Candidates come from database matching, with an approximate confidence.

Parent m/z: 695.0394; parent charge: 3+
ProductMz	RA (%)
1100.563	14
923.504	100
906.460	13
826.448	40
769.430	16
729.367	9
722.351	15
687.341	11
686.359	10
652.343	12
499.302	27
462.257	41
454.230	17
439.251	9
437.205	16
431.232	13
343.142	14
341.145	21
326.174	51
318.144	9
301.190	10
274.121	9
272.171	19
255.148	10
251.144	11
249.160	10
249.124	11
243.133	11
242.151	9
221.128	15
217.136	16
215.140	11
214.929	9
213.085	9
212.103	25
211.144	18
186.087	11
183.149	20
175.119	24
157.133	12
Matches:
  TFC[Carbamidomethyl]LSLPLDLPGGNVLNPR, probability 0.90
Modified residues: carbamidomethylation on C3
Formula: C93H151N25O27S
Theoretical neutral mass: 2082.0932 Da
Bond coverage: 8 of 18
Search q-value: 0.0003
From protein: Cyclase family protein (Rmet_4678, Q1LE86)
Organism: Cupriavidus metallidurans
Observed mass: 2082.096 Da
Order not fixed by the main ion series: T1-F2, C3-L6, P7-L10, G13-V15, L16-N17
Peak annotations:
ion	m/z
y(1)	175.119
y(2)	272.171
y(4)	499.302
y(7)	769.430
y(8)	826.448
y(9)	923.504
y(9)++	462.257
b(2)	249.124
b(6)	722.351
y(2)-NH3	255.148
a(2)	221.128
LP-CO internal	183.149
LP internal	211.144
NP internal	212.103
C[Carbamidomethyl]L internal	274.121

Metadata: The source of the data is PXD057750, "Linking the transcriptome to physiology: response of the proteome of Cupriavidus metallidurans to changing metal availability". Sample from Cupriavidus metallidurans CH34. Enzyme: trypsin. Acquisition details: instrument Orbitrap Exploris 480, fragmentation HCD.